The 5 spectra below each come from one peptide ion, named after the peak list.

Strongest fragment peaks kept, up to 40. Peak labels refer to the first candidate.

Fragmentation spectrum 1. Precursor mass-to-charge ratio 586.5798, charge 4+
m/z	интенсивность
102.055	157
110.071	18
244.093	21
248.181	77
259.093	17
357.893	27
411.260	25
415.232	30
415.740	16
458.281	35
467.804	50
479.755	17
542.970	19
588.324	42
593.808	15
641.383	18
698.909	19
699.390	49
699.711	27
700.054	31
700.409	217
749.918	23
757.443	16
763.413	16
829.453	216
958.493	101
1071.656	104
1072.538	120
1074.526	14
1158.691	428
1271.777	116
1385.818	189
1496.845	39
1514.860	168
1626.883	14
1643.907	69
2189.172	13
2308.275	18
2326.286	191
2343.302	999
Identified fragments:
1158.691  y8+
1271.777  y9+
1385.818  y10+
757.443  y11++
958.493  b6+
1072.538  b7+
1496.845  y11-NH3+
2343.302  precursor+
Leading candidate: (tmt)-DM(ox)LPQQNIDRAGIK(tmt)NR, probability 90%
Mods: a TMT 6/10/11-plex tag on the N-terminus, oxidation on M2 and a TMT 6/10/11-plex tag on K14
Molecular formula: C93[13C]8H173N29[15N]2O30S

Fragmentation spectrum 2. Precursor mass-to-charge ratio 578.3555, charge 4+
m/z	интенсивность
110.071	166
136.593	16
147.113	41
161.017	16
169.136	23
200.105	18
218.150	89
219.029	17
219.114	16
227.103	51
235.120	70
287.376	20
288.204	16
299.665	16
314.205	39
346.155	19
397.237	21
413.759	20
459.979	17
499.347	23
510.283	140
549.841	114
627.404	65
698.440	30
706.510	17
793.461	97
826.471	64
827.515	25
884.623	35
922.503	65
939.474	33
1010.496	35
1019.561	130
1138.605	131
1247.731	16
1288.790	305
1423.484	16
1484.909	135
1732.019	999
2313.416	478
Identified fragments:
1288.790  y7+
1484.909  y9+
499.347  b3+
627.404  b4+
698.440  b5+
Leading candidate: (tmt)-VGLQAQPVPEETVK(tmt)K(tmt), probability 90%
Mods: a TMT 6/10/11-plex tag on the N-terminus, a TMT 6/10/11-plex tag on K14 and a TMT 6/10/11-plex tag on K15
Molecular formula: C96[13C]12H183N22[15N]3O29

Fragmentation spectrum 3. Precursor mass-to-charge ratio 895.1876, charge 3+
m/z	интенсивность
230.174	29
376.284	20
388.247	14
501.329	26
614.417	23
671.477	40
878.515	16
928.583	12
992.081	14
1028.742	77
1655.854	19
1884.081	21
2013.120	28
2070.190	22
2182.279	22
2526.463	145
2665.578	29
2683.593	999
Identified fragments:
376.284  y1+
671.477  y4+
1028.742  y5+
878.515  y12++
1884.081  y13+
992.081  y14++
2070.190  y15+
388.247  b2+
501.329  b3+
614.417  b4+
928.583  b7+
1655.854  b14+
2013.120  b15+
2683.593  precursor+
230.174  whole tag
Leading candidate: (tmt)-SALLSVQYSSTSSDK(tmt)PVVK(tmt), probability 90%
Mods: a TMT 6/10/11-plex tag on the N-terminus, a TMT 6/10/11-plex tag on K15 and a TMT 6/10/11-plex tag on K19
Molecular formula: C111[13C]12H206N25[15N]3O37

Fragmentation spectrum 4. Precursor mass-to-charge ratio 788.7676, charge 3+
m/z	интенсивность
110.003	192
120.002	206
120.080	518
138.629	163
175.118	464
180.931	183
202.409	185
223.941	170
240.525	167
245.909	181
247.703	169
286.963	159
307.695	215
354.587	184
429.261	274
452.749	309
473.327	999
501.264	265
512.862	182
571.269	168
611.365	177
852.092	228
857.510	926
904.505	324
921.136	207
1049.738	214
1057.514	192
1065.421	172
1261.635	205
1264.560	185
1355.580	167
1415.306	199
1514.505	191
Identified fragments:
473.327  y2+
857.510  y5+
429.261  y5++
904.505  b6+
1261.635  b9+
120.080  imm F
Leading candidate: (tmt)-SPITFEVEEFVPC(pam)IPK(tmt), probability 90%
Mods: a TMT 6/10/11-plex tag on the N-terminus, propionamide on C13 and a TMT 6/10/11-plex tag on K16
Molecular formula: C105[13C]8H176N20[15N]2O30S

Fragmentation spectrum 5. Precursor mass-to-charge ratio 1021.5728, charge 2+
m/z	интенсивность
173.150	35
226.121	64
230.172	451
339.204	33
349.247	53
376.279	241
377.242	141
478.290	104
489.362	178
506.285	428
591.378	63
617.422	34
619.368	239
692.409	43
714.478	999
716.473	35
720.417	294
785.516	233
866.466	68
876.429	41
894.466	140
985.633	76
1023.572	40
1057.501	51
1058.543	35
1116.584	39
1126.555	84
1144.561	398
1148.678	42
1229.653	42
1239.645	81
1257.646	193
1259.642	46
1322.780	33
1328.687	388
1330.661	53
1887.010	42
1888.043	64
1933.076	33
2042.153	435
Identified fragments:
376.279  y1+
489.362  y2+
617.422  y3+
714.478  y4+
785.516  y5+
985.633  y7+
377.242  b1+
506.285  b2+
619.368  b3+
720.417  b4+
894.466  b5+
1144.561  b7+
1257.646  b8+
1328.687  b9+
1126.555  b7-H2O+
1239.645  b8-H2O+
349.247  a1+
478.290  a2+
591.378  a3+
866.466  a5+
1229.653  a8+
2042.153  precursor+
226.121  internal PQ
339.204  internal PQI
230.172  whole tag
Leading candidate: (tmt)-FELTC(pam)YSLAPQIK(tmt), probability 99%
Mods: a TMT 6/10/11-plex tag on the N-terminus, propionamide on C5 and a TMT 6/10/11-plex tag on K13
Molecular formula: C89[13C]8H154N18[15N]2O25S

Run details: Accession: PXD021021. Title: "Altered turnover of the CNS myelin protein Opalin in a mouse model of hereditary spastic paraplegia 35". Derived from Mus musculus. The protease here was trypsin. Data were collected on LTQ Orbitrap Velos. Processing: isotope clusters collapsed and converted to charge 1; other peaks left as measured.